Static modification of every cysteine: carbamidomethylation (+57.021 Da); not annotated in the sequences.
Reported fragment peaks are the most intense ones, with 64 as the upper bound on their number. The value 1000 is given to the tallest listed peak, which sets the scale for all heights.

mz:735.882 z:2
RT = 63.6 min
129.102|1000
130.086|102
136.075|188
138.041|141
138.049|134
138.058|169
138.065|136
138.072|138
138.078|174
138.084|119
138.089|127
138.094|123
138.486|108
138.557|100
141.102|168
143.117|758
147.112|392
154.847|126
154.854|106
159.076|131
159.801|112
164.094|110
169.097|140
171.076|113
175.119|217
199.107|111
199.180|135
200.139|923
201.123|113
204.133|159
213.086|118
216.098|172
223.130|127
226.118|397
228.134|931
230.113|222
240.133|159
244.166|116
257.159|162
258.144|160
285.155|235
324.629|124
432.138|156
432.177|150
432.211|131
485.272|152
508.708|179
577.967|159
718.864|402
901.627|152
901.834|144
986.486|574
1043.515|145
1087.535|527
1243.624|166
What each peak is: y1 at 175.119 | y9 at 986.486 | y10 at 1087.535 | y12 at 1243.624 | b2 at 228.134 | b3 at 285.155 | b5 at 485.272 | a2 at 200.139 | a3 at 257.159 | int. GVT-H2O at 240.133 | int. GVT at 258.144
What it could be: {"NIGVTPSNDGEVIR": "favoured"}

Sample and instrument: Sample species: Triticum aestivum. Experimental condition: material: leaf. Proteins were cut into peptides with trypsin. Data were collected on Orbitrap Fusion.